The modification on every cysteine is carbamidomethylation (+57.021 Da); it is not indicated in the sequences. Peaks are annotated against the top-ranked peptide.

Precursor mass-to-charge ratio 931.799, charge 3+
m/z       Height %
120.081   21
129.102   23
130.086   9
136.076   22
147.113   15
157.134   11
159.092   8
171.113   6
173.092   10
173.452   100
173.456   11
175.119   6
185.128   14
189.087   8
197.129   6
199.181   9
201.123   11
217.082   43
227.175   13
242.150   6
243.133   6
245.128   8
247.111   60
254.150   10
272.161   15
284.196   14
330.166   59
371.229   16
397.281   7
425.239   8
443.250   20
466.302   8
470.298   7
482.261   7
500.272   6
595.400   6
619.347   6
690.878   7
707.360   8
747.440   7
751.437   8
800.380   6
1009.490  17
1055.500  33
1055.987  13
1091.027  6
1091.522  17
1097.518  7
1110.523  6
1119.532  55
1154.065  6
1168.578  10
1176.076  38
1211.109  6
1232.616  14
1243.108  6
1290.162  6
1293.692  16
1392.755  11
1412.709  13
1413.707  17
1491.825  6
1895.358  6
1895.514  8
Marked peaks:
* 120.081 = imm. F
* 129.102 = y(1)-18
* 130.086 = y(1)-17
* 136.076 = imm. Y
* 147.113 = y(1)
* 189.087 = a(2)
* 217.082 = b(2)
* 254.150 = int. GTI-18
* 272.161 = int. GTI
* 284.196 = int. LLG
* 330.166 = b(3)
* 397.281 = int. ILLG
* 425.239 = b(4)-18
* 443.250 = b(4)
* 747.440 = y(7)
* 800.380 = y(15)^2+
* 1009.490 = y(19)^2+
* 1091.027 = y(20)^2+
* 1110.523 = y(21)-18^2+
* 1119.532 = y(21)^2+
* 1176.076 = y(22)^2+
* 1232.616 = y(23)^2+
Ranking:
  SEILLGYGTIFGDLACAINPIGGLYK plus a calcium ion in place of two protons (+37.947 Da), site not determined (confidence 40%)
  another sequence or form (confidence 60%)

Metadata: Organisms in this study: Sulfurospirillum multivorans and Sulfurospirillum cavolei NBRC 109482. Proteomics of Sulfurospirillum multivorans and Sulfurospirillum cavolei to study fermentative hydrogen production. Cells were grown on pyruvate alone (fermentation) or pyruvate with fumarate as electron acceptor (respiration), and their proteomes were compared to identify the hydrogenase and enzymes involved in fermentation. Experimental condition: material: cells; extract: crude extract, short SDS gel cleanup. The proteins underwent trypsin digestion. Acquisition: HCD on Orbitrap Fusion.